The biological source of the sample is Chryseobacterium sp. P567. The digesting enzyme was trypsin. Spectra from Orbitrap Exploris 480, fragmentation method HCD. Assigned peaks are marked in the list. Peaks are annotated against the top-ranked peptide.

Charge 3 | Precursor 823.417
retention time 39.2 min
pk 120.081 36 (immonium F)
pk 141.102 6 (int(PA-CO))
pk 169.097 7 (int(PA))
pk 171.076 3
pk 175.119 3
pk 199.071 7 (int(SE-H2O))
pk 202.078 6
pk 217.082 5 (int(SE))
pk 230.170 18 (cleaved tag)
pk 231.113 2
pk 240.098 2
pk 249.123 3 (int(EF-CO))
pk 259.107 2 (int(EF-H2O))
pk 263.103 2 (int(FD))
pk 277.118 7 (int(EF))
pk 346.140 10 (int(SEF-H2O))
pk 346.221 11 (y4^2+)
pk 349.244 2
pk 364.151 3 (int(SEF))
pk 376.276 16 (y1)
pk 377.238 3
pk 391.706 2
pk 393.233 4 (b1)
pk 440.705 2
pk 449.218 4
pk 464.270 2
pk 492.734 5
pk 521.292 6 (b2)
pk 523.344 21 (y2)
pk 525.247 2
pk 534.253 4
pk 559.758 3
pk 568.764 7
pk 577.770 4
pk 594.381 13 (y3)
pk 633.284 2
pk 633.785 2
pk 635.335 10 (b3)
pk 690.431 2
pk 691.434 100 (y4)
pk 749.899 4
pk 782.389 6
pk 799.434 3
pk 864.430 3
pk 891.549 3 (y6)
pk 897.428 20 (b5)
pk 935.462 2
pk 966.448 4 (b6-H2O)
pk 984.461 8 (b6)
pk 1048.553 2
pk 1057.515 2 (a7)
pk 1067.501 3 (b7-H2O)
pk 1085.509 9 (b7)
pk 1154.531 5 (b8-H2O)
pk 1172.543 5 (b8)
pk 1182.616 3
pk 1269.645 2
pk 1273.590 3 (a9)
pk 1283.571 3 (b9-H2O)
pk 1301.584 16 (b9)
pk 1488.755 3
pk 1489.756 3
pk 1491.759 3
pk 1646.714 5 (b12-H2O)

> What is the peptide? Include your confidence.
(tmt)-YQNFDSTSEFESIPAFK(tmt), very high, 99%